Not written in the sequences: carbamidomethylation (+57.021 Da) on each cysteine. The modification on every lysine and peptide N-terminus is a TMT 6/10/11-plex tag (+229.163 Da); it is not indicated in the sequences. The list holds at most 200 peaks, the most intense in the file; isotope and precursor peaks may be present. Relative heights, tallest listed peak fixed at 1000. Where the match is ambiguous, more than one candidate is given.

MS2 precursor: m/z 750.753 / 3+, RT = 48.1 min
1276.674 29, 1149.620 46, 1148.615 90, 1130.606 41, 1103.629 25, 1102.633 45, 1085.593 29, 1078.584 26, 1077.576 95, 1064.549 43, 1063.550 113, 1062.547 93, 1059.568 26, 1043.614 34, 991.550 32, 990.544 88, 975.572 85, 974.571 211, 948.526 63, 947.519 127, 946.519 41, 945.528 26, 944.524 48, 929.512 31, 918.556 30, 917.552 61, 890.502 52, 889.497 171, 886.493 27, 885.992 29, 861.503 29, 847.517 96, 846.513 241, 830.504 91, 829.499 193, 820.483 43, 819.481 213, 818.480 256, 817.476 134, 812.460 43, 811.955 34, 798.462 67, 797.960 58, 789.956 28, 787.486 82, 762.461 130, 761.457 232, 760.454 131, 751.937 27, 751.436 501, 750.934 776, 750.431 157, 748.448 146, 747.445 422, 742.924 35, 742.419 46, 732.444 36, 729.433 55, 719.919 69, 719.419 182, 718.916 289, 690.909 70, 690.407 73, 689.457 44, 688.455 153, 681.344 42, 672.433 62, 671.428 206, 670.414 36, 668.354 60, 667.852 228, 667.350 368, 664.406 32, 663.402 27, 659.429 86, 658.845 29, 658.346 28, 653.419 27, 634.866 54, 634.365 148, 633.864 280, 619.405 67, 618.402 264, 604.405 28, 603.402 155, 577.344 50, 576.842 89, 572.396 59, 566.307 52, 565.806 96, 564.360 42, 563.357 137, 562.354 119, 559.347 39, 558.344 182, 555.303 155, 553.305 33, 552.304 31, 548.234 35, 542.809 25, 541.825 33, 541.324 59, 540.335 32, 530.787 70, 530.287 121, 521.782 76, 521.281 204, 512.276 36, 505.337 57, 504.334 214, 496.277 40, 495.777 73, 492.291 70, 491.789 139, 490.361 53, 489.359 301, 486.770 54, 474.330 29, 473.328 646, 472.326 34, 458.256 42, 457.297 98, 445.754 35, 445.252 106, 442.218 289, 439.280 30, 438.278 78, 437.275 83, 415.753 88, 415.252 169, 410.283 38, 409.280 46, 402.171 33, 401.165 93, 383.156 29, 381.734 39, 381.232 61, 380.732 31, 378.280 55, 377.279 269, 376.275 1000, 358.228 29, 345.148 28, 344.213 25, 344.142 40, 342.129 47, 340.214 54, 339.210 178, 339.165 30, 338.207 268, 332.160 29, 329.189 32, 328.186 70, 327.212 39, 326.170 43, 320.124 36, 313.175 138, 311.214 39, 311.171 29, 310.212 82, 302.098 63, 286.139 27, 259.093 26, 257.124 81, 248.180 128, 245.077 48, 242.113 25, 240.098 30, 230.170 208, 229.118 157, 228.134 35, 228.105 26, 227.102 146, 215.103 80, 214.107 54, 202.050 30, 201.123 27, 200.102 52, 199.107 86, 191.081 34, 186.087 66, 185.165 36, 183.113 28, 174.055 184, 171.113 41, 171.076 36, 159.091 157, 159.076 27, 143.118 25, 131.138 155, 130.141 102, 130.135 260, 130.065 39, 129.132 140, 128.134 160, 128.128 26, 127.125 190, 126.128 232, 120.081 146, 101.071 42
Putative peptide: GAVTLW[Dioxidation]TSAQGAVEELK, highly likely
Mods: dioxidation on W6
Calculated monoisotopic mass: 2249.2309 Da
Intensity explained: 33%
Cleavages seen: 15 of 16
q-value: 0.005
Protein's organism: Oceanidesulfovibrio marinus
Measured neutral mass: 2249.237 Da
Residues the ladder does not order: G1-A2
Ions assigned: {"101.07": "Q immonium", "126.13": "reporter", "127.13": "reporter", "128.13": "reporter", "128.13": "reporter", "129.13": "reporter", "130.14": "reporter", "130.14": "reporter", "131.14": "reporter", "159.09": "W immonium", "228.13": "int. GAV", "230.17": "intact tag", "257.12": "int. AQG", "358.23": "b2", "376.28": "y1", "377.28": "y1 iso1", "378.28": "y1 iso2", "457.30": "b3", "489.36": "y2", "490.36": "y2 iso1", "540.34": "b4-H2O", "542.81": "y8-H2O^2", "558.34": "b4", "559.35": "b4 iso1", "618.40": "y3", "619.41": "y3 iso1", "653.42": "b5-H2O", "671.43": "b5", "672.43": "b5 iso1", "729.43": "y4-H2O", "747.45": "y4", "748.45": "y4 iso1", "846.51": "y5", "847.52": "y5 iso1", "861.50": "a6", "889.50": "b6", "890.50": "b6 iso1", "917.55": "y6", "918.56": "y6 iso1", "974.57": "y7", "975.57": "y7 iso1", "990.54": "b7", "991.55": "b7 iso1", "1059.57": "b8-H2O", "1077.58": "b8", "1078.58": "b8 iso1", "1102.63": "y8", "1103.63": "y8 iso1", "1130.61": "b9-H2O", "1148.62": "b9", "1149.62": "b9 iso1", "1276.67": "b10"}

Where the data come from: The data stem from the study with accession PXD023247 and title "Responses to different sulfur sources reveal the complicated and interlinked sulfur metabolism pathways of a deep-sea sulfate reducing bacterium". Derived from Oceanidesulfovibrio marinus. Sample details: run type: fraction series; strain: CS1; material: cells. The proteins were cleaved with trypsin. Tandem mass spectra were obtained on Q Exactive Plus by means of HCD fragmentation.